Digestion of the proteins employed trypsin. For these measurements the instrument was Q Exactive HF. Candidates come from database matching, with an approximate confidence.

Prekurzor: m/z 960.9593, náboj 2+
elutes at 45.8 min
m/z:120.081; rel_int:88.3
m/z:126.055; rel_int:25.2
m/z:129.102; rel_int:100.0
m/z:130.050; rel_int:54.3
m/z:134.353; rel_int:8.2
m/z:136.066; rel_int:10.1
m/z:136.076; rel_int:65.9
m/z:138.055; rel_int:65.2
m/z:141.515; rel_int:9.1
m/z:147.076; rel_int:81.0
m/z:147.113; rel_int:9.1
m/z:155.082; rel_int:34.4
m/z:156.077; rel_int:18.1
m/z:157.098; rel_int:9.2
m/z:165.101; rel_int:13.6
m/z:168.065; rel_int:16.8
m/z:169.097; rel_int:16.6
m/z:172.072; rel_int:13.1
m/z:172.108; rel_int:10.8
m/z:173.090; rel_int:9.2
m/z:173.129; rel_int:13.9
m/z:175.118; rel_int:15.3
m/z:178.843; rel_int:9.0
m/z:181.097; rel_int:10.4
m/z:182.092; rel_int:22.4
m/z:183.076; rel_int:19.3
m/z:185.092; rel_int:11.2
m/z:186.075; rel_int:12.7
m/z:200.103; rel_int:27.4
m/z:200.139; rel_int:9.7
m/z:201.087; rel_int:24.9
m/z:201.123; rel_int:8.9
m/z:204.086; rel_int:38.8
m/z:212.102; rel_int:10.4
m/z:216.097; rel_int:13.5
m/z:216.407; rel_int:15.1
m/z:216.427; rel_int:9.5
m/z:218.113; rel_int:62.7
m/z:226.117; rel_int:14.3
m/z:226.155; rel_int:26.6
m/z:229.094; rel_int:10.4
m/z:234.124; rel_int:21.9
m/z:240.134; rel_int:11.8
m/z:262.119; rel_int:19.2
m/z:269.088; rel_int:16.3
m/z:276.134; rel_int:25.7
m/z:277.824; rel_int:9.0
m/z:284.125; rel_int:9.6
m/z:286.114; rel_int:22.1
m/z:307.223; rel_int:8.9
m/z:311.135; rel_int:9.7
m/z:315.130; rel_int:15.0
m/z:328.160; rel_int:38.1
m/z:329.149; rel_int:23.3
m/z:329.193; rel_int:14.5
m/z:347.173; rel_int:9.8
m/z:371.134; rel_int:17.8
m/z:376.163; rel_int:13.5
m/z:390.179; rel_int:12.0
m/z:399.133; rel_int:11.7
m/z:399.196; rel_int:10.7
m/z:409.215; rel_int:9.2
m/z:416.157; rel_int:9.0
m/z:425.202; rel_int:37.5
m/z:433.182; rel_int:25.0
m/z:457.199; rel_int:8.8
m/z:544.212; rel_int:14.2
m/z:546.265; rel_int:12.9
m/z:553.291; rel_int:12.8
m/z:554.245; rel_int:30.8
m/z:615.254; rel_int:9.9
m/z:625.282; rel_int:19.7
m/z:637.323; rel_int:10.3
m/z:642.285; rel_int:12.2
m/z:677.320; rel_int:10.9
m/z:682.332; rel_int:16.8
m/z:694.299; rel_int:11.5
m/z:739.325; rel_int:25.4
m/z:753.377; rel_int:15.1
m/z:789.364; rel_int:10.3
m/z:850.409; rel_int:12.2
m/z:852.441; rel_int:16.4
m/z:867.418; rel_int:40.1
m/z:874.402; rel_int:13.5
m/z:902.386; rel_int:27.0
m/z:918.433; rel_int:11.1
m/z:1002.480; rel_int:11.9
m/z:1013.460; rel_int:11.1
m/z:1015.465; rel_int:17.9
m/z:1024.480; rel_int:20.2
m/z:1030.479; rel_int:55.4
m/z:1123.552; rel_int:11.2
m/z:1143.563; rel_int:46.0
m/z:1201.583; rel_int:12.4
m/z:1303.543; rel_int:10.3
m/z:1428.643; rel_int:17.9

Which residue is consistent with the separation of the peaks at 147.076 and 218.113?
The residue mass of alanine (A) is 71.037, which matches the gap of 71.037.

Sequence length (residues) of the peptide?
17 amino acid residues.

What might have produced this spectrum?
KPPTEEANYLGNNFQAQ
ID confidence: 99%
Other contenders: nothing close

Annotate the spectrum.
147.076 → y1+
218.113 → y2+
226.155 → b2+
553.291 → b5+
682.332 → b6+
753.377 → b7+
867.418 → b8+
1030.479 → b9+
1143.563 → b10+
130.050 → y1-NH3+
200.103 → y2-H2O+
201.087 → y2-NH3+
328.160 → y3-H2O+
329.149 → y3-NH3+
874.402 → y8-NH3+
425.202 → b8-H2O++
1013.460 → b9-NH3+
1002.480 → a9+
286.114 → int. GNN
315.130 → int. EAN
347.173 → int. FQA
376.163 → int. NNF
390.179 → int. NFQ
399.196 → int. LGNN
433.182 → int. GNNF
554.245 → int. PPTEE
625.282 → int. PPTEEA
120.081 → immonium F
136.076 → immonium Y

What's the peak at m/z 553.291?
Peak m/z 553.291 -> b5+: the first 5 residues (KPPTE), charge 1+.